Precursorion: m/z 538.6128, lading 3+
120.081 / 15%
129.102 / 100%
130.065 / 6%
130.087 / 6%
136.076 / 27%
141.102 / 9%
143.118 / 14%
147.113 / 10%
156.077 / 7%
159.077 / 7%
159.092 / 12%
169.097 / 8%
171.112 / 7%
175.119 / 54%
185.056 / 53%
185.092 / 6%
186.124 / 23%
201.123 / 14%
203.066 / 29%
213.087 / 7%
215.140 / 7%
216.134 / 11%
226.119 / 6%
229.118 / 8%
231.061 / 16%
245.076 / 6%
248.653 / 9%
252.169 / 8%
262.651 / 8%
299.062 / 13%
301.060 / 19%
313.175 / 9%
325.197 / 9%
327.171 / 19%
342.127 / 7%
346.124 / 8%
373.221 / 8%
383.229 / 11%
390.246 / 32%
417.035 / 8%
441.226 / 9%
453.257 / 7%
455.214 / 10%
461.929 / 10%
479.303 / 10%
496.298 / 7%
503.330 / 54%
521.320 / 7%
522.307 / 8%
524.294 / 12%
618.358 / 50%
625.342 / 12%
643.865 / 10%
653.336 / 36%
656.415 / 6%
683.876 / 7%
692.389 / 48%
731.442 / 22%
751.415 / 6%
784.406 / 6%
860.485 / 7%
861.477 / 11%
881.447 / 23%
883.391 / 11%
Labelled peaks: y1 = 175.119; y3 = 390.246; y4 = 503.330; y4²⁺ = 252.169; y5 = 618.358; y6 = 731.442; y7 = 860.485; y11²⁺ = 643.865; y12²⁺ = 692.389; y12³⁺ = 461.929; b2 = 231.061; b8 = 883.391; y3-NH3 = 373.221; y12-NH3²⁺ = 683.876; a2 = 203.066; internal-PAR = 325.197; internal-PARQ = 453.257; internal-PARQA = 524.294; internal-PARQAE = 653.336
First choice: DDPARQAELDLSKR
Chance of being right: 99%
Mods: none
Chemical formula: C66H112N22O25
Theoretical neutral mass: 1612.8169 Da
Precursor error: -0.2 ppm
Bonds covered: 8 of 13
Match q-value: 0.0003
Protein match: SMP domain-containing protein (AA0117_g7295, A0A177DEP0)
Protein positions: 152-165
Observed mass: 1612.817 Da

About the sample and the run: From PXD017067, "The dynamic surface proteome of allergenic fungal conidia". Recorded for this sample: organism: Alternaria alternata; material: resting conidia. Proteins were subjected to digestion with trypsin. Instrument | Q Exactive.